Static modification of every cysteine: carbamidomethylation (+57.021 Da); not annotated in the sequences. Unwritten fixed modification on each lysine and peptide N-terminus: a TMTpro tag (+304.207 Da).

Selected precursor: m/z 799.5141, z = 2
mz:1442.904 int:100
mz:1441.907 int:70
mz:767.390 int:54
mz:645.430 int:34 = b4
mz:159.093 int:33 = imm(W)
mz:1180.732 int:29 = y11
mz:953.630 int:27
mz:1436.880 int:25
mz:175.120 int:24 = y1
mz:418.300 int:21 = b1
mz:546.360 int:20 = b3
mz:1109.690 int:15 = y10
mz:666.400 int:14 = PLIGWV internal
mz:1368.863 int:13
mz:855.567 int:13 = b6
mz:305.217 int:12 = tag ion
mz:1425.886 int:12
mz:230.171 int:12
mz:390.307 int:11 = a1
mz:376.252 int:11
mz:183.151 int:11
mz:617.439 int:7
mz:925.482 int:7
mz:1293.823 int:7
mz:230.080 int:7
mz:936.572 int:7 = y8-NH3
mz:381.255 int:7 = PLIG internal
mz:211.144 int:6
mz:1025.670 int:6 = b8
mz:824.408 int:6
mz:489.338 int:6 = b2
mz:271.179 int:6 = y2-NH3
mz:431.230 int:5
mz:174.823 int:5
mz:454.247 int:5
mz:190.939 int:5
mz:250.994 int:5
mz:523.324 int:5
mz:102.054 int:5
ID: LAGVPLIGWVLR
P(correct): 99%
Runners-up: none in contention
Precursor mass error: +6.0 ppm; Share of listed intensity explained: 39%; Precursor neutral mass: 1597.014 Da; Order taken from the database: P5-L6, I7-G8, W9-L11

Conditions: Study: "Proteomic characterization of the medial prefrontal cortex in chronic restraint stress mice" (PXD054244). The sample was taken from Mus musculus. Experimental condition: material: medial prefrontal cortex. Peptides were generated by digestion with trypsin. The spectra were recorded on Orbitrap Fusion Lumos.